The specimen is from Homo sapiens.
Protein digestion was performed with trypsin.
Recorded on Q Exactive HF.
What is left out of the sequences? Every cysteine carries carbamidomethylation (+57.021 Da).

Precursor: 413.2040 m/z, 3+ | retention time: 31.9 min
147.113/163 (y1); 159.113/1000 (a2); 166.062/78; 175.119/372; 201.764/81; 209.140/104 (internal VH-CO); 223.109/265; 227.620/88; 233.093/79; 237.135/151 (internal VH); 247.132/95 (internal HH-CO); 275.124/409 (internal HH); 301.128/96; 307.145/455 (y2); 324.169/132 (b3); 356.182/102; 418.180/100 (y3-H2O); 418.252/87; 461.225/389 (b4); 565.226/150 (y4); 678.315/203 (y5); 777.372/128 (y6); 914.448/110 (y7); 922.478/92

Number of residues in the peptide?
Residues: 10.

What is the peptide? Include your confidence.
SVHHVIEECK
Conf.: firm

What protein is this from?
Ninein (NIN, Q8N4C6), residues 1379 to 1388.